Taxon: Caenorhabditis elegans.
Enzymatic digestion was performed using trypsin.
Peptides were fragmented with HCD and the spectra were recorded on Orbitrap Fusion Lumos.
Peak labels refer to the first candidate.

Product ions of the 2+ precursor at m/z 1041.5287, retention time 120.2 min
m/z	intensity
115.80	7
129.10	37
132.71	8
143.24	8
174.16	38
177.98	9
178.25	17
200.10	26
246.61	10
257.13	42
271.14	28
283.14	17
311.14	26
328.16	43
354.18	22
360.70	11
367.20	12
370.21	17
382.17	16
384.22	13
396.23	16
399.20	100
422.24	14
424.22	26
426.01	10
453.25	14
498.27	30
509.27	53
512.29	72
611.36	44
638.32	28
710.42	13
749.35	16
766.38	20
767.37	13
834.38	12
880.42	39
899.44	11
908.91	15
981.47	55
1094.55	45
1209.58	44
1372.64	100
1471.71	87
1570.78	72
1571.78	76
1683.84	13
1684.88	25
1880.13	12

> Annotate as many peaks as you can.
{"129.10": "y1-H2O", "200.10": "AQ internal", "257.13": "b3", "271.14": "AQA internal", "311.14": "b4-NH3", "328.16": "b4", "382.17": "b5-NH3", "384.22": "QAAI internal", "399.20": "b5", "422.24": "y3", "509.27": "y4", "512.29": "b6", "611.36": "b7", "638.32": "y5", "710.42": "b8", "749.35": "y6-NH3", "766.38": "y6", "880.42": "y7", "981.47": "y8", "1094.55": "y9", "1209.58": "y10", "1372.64": "y11", "1471.71": "y12", "1570.78": "y13", "1571.78": "y13 isotope"}

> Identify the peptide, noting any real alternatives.
GAQAAIVVYDITNQESFQK [99%]

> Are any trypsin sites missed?
No site was missed.

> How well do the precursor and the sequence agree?
The deviation from the calculated m/z of 1041.5287 is 0.0 ppm.

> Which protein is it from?
small monomeric GTPase (rab-5, P91857), residues 91 to 109.